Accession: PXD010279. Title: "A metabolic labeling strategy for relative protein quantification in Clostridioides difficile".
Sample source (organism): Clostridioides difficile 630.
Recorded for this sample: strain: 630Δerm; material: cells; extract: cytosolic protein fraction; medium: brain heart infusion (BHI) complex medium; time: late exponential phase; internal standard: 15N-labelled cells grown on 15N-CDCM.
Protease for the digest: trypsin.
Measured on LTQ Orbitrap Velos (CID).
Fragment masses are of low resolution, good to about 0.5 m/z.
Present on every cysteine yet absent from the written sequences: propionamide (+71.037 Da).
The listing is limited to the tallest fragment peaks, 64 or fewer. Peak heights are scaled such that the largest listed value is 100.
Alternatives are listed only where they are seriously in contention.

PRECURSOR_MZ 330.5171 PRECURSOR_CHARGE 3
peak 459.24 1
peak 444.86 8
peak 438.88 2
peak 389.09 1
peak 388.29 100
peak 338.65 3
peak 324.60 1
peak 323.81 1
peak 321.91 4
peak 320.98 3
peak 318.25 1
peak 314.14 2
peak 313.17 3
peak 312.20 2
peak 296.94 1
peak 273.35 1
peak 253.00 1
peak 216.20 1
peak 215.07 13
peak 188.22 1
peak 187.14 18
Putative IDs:
* TLVDRETR - 90%
Cleavages seen: 3 of 7 | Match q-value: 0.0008 | From protein: Alanine--tRNA ligase (alaS, Q18BE7) | Protein's organism: Clostridioides difficile | Observed mass: 988.529 Da | Residues whose order the peaks leave open: D4-R8
Fragment assignments:
187.14: a_2
215.07: b_2 or b_4 2+
338.65: y_5 2+
388.29: y_6 2+
444.86: y_7 2+